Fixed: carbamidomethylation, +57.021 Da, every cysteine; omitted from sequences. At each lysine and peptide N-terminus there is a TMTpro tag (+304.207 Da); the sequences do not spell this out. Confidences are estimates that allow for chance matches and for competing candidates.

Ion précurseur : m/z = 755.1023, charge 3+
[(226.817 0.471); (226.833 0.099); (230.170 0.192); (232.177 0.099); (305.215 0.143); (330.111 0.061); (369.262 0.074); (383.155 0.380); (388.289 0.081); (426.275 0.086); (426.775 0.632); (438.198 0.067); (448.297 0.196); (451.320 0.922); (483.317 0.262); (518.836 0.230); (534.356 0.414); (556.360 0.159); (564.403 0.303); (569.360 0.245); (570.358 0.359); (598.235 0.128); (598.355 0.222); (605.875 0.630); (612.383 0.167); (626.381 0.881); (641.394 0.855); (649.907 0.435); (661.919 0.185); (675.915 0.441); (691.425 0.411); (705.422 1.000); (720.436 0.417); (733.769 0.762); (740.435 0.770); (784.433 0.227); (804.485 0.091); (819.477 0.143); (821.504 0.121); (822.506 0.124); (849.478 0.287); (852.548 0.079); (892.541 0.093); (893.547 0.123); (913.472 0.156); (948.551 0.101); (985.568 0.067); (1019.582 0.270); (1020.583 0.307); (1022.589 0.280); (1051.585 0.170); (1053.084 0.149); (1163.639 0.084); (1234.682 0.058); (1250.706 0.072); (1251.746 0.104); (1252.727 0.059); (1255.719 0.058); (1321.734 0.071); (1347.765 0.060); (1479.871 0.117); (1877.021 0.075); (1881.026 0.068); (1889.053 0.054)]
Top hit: KDIATNVEWM[+15.9949]K (prob. 99%)
Modified residues: oxidation on M10 | Molecular formula: C83[13C]21H170N18[15N]6O28S | Mass error: -0.6 ppm | Protein's organism: Bdellovibrio bacteriovorus | Residues whose order the peaks leave open: none
What each peak is: 305.215 [tag ion]; 369.262 [b1 2+]; 426.775 [b2 2+]; 451.320 [y1]; 483.317 [b3 2+]; 518.836 [b4 2+]; 534.356 [y2-CH4SO]; 569.360 [b5 2+]; 598.355 [y2]; 626.381 [b6 2+]; 675.915 [b7 2+]; 720.436 [y3-CH4SO]; 733.769 [parent-CH4SO 3+]; 740.435 [b8 2+]; 784.433 [y3]; 849.478 [y4-CH4SO]; 852.548 [b2]; 913.472 [y4]; 948.551 [y5-CH4SO]; 1163.639 [y7-CH4SO]; 1234.682 [y8-CH4SO]; 1251.746 [b6]; 1347.765 [y9-CH4SO]; 1479.871 [b8]

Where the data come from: The analysed material came from Bdellovibrio bacteriovorus HD100. The sample: strain: HD100 and K-12 MG1655; material: cell pellet; genotype: wild type; medium: Ca/HEPES buffer. Enzyme used for proteolysis: trypsin. The data come from Orbitrap Fusion Lumos.